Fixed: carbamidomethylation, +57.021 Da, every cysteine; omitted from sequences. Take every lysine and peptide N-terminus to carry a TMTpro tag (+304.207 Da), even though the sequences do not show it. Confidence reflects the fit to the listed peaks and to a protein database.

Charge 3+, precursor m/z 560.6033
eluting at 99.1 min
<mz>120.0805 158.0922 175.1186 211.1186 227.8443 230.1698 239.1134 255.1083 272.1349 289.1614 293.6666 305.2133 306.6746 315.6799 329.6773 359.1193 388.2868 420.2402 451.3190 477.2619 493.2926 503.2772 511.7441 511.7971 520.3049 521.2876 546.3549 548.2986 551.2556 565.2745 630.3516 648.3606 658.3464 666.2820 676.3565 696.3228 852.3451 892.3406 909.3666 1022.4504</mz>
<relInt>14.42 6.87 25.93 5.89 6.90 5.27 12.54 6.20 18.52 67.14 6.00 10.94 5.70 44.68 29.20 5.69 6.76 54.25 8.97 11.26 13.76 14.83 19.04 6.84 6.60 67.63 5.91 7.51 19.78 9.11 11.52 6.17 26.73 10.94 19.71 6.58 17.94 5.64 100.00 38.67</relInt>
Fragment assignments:
- 120.0805: imm(F)
- 158.0922: y1-NH3
- 175.1186: y1
- 211.1186: internal-TH-CO
- 239.1134: internal-TH
- 272.1349: y2-NH3
- 289.1614: y2
- 305.2133: cleaved tag
- 329.6773: b3^2
- 359.1193: internal-GGED
- 420.2402: b1
- 493.2926: a2
- 503.2772: b2-H2O
- 521.2876: b2
- 551.2556: y4
- 565.2745: b8^2
- 630.3516: a3
- 658.3464: b3
- 666.2820: y5
- 696.3228: b10^2
- 852.3451: y7
- 892.3406: y8-NH3
- 909.3666: y8
- 1022.4504: y9
Peptide candidates:
  DTHLGGEDFDNR 0.99
Modified residues: only the fixed ones
Mass error: +0.5 ppm
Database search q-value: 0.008
Termini: one end was not made by the enzyme
Residues whose order the peaks leave open: G6-E7, F9-D10

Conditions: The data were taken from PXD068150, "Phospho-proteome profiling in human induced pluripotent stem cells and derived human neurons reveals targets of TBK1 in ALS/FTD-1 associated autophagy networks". The origin of the sample is Homo sapiens. The study identifies TBK1 phosphorylation targets linked to ALS/FTD by comparing isogenic induced pluripotent stem cell lines with different TBK1 genotypes, both as proliferating stem cells and as induced excitatory neurons. Samples were multiplexed with TMTpro 18-plex labels and analysed by phosphoproteomics normalised to protein abundance. Sample conditions: method: TMTpro 18-plex, Orbitrap HCD MS2. Protease used: trypsin. The data were collected using HCD fragmentation.